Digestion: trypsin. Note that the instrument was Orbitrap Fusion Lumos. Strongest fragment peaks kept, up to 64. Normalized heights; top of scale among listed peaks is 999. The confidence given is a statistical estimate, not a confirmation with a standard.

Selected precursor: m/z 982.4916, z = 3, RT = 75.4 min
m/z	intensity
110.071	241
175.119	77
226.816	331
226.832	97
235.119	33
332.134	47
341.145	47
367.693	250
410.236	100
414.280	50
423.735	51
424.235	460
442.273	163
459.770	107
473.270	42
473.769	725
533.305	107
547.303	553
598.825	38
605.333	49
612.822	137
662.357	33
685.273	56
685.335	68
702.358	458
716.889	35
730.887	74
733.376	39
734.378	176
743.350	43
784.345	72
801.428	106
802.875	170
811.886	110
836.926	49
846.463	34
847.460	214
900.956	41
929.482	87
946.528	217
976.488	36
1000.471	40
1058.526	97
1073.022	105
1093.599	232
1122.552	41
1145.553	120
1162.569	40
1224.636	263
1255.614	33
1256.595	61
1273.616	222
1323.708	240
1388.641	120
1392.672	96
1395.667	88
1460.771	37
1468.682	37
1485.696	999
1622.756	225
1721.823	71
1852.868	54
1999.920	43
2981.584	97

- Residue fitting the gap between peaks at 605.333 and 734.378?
  A gap of 129.045 fits glutamate (E), residue mass 129.043.

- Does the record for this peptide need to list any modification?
  Yep: a TMTpro tag on the N-terminus.

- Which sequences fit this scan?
  [TMTpro]-HYEIVFMVHPDQSEQVPGMIER (confident, 99%)

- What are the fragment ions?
  110.07 [immonium H] | 175.12 [y1] | 235.12 [int(HP)] | 341.15 [int(PDQ)] | 367.69 [b3²⁺] | 414.28 [a1] | 424.24 [b4²⁺] | 442.27 [b1] | 473.77 [b5²⁺] | 547.30 [b6²⁺] | 605.33 [b2] | 612.82 [b7²⁺] | 662.36 [b8²⁺] | 685.27 [int(PDQSEQ)] | 685.34 [y6-NH3] | 702.36 [y6] | 730.89 [b9²⁺] | 734.38 [b3] | 743.35 [y13²⁺] | 801.43 [y7] | 802.88 [y14-H2O²⁺] | 811.89 [y14²⁺] | 836.93 [b11²⁺] | 847.46 [b4] | 900.96 [b12²⁺] | 929.48 [y8] | 946.53 [b5] | 976.49 [precursor-H2O³⁺] | 1000.47 [y17²⁺] | 1058.53 [y9] | 1073.02 [b15²⁺] | 1093.60 [b6] | 1122.55 [b16²⁺] | 1145.55 [y10] | 1162.57 [b17-NH3²⁺] | 1224.64 [b7] | 1255.61 [y11-H2O] | 1256.60 [y11-NH3] | 1273.62 [y11] | 1323.71 [b8] | 1388.64 [y12] | 1460.77 [b9] | 1468.68 [y13-NH3] | 1485.70 [y13] | 1622.76 [y14] | 1721.82 [y15] | 1852.87 [y16] | 1999.92 [y17]

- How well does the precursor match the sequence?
  Against the calculated m/z of 982.4918, the error is -0.2 ppm.

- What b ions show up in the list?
  b1, b2, b3, b4, b5, b6, b7, b8, b9, b11, b12, b15 and b16.

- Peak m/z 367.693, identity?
  The ion b3²⁺ accounts for m/z 367.693: the first 3 residues (HYE), charge 2+.